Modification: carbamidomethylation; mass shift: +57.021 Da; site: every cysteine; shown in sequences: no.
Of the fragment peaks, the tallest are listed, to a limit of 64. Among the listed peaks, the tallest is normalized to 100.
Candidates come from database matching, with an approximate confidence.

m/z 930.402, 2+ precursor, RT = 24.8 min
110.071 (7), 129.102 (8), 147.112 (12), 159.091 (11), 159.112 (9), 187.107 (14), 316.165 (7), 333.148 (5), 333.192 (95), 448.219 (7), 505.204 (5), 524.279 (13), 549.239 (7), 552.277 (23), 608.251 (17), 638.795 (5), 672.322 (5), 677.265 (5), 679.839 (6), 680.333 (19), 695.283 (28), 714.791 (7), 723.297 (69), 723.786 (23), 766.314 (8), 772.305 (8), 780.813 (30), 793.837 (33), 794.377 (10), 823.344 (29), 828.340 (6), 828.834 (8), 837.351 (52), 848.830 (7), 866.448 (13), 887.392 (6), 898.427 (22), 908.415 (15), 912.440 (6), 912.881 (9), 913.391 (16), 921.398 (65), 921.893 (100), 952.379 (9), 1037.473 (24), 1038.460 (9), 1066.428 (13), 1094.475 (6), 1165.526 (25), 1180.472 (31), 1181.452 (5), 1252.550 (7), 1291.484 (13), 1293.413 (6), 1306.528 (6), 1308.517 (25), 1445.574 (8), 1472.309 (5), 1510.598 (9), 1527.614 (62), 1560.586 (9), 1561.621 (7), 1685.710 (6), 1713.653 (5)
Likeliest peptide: SVLDHQNNEGASCDWK (confidence 0.99)
Marked peaks: 921.893 is precursor-NH3++, 333.192 is y2, 723.297 is y12++, 921.398 is precursor-H2O++, 1527.614 is b14, 837.351 is y14++, 1180.472 is y10, 780.813 is y13++, 823.344 is y7, 695.283 is y5, 1165.526 is b11, 1308.517 is y11, 1037.473 is b9, 552.277 is b5, 680.333 is b6, 608.251 is y4, 908.415 is b8, 187.107 is b2, 1066.428 is y9, 524.279 is a5, 1291.484 is y11-NH3, 147.112 is y1, 159.091 is W immonium, 794.377 is b7, 1510.598 is b14-NH3, 159.112 is a2, 1560.586 is y13, 952.379 is y8, 828.834 is y14-NH3++, 766.314 is y6, 772.305 is y13-NH3++, 129.102 is y1-H2O, 1445.574 is y12, 1252.550 is b12, 848.830 is b15-NH3++, 448.219 is y3, 316.165 is y2-NH3, 714.791 is y12-NH3++, 110.071 is H immonium, 828.340 is y14-H2O++, 1094.475 is b10, 677.265 is y5-H2O

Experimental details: Sample details: run type: standard. Fragmentation | HCD. Source: synthetic peptides.